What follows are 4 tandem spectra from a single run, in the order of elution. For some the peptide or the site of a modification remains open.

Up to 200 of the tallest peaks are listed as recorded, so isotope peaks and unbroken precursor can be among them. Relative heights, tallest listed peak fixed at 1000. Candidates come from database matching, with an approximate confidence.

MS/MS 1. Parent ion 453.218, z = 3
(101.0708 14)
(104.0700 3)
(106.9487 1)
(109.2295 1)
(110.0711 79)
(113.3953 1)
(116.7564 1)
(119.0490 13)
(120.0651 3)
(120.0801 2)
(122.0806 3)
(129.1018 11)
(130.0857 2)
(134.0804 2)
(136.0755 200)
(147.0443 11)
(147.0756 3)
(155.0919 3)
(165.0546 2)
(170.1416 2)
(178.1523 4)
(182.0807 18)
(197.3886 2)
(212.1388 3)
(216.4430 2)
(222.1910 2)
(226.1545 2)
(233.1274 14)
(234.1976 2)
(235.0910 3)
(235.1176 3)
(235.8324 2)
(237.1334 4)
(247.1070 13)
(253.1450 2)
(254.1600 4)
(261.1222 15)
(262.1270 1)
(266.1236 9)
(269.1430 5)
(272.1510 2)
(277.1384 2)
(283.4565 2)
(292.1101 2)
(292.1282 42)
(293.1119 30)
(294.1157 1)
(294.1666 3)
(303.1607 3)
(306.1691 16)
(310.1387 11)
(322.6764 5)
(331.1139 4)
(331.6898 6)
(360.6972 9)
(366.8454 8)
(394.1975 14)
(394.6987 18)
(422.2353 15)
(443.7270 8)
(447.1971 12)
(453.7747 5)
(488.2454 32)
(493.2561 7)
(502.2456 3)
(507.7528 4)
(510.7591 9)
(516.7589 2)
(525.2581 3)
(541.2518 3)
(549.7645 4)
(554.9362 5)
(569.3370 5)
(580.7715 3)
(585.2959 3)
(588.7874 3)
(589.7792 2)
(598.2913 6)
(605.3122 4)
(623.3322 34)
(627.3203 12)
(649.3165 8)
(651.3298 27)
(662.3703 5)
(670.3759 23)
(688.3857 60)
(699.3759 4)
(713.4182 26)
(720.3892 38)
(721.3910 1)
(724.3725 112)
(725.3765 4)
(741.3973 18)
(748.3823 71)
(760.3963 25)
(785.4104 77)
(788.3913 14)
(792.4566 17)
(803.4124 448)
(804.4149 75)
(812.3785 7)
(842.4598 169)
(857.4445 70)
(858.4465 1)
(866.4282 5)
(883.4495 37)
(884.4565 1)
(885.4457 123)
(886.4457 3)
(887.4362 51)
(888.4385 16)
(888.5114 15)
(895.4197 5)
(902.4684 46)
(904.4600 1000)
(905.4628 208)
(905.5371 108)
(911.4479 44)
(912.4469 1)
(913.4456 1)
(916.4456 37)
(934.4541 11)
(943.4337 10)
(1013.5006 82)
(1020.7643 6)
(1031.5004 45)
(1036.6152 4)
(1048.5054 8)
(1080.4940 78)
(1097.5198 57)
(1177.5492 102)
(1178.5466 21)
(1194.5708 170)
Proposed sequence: unassigned
Observed mass: 1356.632 Da

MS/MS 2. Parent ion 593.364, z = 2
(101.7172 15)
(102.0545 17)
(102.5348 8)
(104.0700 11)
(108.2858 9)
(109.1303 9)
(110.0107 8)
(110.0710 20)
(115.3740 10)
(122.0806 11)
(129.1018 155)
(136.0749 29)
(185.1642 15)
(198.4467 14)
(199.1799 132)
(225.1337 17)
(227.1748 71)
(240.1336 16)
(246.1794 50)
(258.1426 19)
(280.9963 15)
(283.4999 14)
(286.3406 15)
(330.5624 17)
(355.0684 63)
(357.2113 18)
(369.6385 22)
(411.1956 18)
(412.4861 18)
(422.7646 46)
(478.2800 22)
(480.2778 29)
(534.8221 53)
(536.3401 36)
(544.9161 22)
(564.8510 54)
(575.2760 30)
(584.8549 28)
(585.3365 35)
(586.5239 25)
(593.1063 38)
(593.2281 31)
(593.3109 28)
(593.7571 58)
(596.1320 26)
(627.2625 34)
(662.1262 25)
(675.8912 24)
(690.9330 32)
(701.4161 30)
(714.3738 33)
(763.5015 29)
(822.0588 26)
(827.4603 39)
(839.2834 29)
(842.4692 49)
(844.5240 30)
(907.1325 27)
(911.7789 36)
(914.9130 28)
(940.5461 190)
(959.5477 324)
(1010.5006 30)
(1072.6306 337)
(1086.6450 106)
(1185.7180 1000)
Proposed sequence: unassigned
Observed mass: 1184.713 Da

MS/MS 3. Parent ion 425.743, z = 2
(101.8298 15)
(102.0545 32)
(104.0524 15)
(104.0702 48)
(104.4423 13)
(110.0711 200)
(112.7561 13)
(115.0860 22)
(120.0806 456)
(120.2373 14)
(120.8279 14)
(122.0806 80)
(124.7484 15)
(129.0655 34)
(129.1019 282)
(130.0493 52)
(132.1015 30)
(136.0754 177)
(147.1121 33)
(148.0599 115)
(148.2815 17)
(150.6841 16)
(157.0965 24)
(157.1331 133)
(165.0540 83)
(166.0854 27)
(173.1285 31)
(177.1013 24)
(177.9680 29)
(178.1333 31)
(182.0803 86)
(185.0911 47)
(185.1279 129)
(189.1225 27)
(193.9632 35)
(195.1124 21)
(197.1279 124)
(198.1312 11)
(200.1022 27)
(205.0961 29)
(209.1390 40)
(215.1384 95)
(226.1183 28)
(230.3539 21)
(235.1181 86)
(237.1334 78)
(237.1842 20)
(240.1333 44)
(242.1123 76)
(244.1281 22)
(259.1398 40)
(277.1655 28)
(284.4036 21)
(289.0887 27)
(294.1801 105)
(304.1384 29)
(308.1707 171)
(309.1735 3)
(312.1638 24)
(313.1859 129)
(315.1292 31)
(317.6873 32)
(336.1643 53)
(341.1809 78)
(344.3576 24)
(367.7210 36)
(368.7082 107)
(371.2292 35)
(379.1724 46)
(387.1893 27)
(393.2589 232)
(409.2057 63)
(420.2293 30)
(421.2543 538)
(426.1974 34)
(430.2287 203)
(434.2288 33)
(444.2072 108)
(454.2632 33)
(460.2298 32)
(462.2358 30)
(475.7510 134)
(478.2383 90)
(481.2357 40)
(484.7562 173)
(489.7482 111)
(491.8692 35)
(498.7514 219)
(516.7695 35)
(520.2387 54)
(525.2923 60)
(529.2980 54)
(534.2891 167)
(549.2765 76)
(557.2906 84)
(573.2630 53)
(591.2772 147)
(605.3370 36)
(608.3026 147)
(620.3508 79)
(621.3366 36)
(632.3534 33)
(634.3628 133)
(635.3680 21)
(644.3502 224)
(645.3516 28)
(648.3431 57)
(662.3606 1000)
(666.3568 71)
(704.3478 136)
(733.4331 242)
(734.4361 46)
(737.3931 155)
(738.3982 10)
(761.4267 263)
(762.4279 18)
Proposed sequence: LAVHPSGVA
P(correct): 95%
Monoisotopic mass: 849.4709 Da
Backbone bonds with an ion: 6 of 8
Observed mass: 849.471 Da
Order taken from the database: V3-H4, P5-S6
Peak annotations: 110.0711 imm H, 157.1331 a2, 185.1279 b2, 189.1225 y2, 226.1183 internal-SGV-H2O, 242.1123 internal-PSG, 244.1281 internal-SGV, 308.1707 internal-AVH, 309.1735 internal-AVH isotope, 341.1809 internal-PSGV, 379.1724 internal-HPSG, 393.2589 a4, 421.2543 b4, 430.2287 y5, 549.2765 y6-H2O, 605.3370 b6, 634.3628 a7, 635.3680 a7 isotope, 644.3502 b7-H2O, 645.3516 b7-H2O isotope, 648.3431 y7-H2O, 662.3606 b7, 666.3568 y7, 733.4331 a8, 734.4361 a8 isotope, 737.3931 y8, 738.3982 y8 isotope, 761.4267 b8, 762.4279 b8 isotope

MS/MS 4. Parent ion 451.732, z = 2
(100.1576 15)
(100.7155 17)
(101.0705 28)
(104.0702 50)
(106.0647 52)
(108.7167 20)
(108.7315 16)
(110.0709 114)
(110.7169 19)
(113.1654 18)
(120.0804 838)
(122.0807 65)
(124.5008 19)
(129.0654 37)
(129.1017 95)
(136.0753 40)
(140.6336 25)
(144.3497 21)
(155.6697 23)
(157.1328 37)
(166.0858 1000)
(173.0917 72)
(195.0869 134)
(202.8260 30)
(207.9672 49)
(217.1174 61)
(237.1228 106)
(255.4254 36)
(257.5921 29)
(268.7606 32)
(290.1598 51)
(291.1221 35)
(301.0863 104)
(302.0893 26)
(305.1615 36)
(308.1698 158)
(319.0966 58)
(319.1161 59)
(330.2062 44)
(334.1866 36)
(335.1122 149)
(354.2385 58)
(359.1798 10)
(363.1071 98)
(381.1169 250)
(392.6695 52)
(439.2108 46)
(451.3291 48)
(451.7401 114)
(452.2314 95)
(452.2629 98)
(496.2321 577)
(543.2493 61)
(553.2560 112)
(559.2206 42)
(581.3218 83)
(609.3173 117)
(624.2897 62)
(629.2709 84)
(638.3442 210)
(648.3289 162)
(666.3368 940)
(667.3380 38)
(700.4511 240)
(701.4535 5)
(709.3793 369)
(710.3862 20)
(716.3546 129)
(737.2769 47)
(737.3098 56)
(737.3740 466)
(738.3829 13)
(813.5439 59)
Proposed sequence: HGIMGLGAF
P(correct): 95%
Monoisotopic mass: 901.4480 Da
Backbone bonds with an ion: 7 of 8
Observed mass: 901.449 Da
Order taken from the database: H1-G2
Peak annotations: 101.0705 internal-GA-CO, 110.0709 imm H, 120.0804 imm F, 129.0654 internal-GA, 166.0858 y1, 195.0869 b2, 237.1228 y2, 290.1598 b3-H2O, 305.1615 b6++, 308.1698 b3, 439.2108 b4, 496.2321 b5, 581.3218 a6, 609.3173 b6, 638.3442 a7, 648.3289 b7-H2O, 666.3368 b7, 667.3380 b7 isotope, 709.3793 a8, 710.3862 a8 isotope, 737.3740 b8, 738.3829 b8 isotope

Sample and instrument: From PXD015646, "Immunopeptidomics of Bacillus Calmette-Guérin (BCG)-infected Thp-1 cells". Experimental condition: organism: Homo sapiens infected with Mycobacterium bovis BCG; strain: THP-1; material: macrophage-like cells (PMA-differentiated); treatment: infection with BCG-GFP; extract: HLA class I-bound peptides (W6/32 immunoprecipitation); fraction: pooled odd HPLC fractions. Sample preparation did not include digestion with a protease. The data come from Orbitrap Fusion Lumos.